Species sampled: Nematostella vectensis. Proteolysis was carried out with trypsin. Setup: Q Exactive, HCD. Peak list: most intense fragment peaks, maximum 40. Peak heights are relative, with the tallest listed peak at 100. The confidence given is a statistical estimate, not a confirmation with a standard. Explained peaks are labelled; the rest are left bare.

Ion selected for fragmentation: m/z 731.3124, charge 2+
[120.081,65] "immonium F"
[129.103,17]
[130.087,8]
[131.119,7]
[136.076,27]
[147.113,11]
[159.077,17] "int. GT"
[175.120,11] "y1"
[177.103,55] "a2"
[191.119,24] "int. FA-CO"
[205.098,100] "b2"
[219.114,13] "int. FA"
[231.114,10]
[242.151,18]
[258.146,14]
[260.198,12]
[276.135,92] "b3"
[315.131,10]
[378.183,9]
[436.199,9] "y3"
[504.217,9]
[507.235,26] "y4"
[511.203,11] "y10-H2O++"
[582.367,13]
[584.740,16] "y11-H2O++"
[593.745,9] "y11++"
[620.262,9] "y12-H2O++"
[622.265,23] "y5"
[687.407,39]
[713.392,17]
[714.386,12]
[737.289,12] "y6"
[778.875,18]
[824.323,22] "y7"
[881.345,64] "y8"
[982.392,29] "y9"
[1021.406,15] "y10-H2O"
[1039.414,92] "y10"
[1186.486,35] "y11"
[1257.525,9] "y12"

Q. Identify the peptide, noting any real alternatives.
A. GFAFGTGSDDATC[+57.0215]R
Certainty: 0.99
Runners-up: none in contention

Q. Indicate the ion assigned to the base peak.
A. m/z 205.098 is assigned as b2, that is, the first 2 residues (GF), charge 1+.

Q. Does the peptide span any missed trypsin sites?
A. None were missed.

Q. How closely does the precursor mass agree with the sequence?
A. +7.7 ppm, based on a calculated m/z of 731.3068.